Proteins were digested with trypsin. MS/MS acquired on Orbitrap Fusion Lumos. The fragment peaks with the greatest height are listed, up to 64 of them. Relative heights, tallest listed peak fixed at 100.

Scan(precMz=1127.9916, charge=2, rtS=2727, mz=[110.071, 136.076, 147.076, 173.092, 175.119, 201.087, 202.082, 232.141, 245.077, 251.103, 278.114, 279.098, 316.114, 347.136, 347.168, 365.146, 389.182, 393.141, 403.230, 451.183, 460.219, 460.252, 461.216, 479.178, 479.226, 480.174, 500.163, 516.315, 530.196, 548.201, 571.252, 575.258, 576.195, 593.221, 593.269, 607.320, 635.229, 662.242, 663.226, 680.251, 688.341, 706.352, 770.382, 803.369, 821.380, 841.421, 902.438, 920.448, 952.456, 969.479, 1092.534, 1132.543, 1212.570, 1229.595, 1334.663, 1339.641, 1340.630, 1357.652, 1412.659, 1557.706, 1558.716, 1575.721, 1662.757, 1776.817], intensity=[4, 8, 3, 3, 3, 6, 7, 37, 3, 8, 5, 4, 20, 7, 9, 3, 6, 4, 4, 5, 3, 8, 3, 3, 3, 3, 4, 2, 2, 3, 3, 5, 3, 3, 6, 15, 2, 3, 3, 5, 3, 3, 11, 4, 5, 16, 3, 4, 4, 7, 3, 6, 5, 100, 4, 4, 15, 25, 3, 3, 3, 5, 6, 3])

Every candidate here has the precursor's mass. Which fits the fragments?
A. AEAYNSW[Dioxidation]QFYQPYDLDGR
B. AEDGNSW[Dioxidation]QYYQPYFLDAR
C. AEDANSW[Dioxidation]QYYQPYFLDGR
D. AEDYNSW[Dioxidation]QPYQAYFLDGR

Choose D, AEDYNSW[Dioxidation]QPYQAYFLDGR. Matched b and y fragment ions: 5 for A, 3 for B, 8 for C and 18 for D.

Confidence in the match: 90%
Annotated peaks: {"175.12": "y1", "232.14": "y2", "347.17": "y3", "460.25": "y4", "607.32": "y5", "770.38": "y6", "841.42": "y7", "969.48": "y8", "1132.54": "y9", "1229.60": "y10", "1357.65": "y11", "1575.72": "y12", "1662.76": "y13", "201.09": "b2", "316.11": "b3", "479.18": "b4", "593.22": "b5", "680.25": "b6", "952.46": "y8-NH3", "1212.57": "y10-NH3", "1339.64": "y11-H2O", "1340.63": "y11-NH3", "1557.71": "y12-H2O", "576.20": "b5-NH3", "662.24": "b6-H2O", "663.23": "b6-NH3", "173.09": "a2", "451.18": "a4", "202.08": "int NS", "245.08": "int ED", "251.10": "int DY-CO", "278.11": "int YN", "279.10": "int DY", "347.14": "int W[Dioxidation]Q", "365.15": "int YNS", "389.18": "int QPY", "393.14": "int DYN", "460.22": "int PYQA", "480.17": "int DYNS", "136.08": "Y immonium", "1558.72": "y12-H2O M+1"}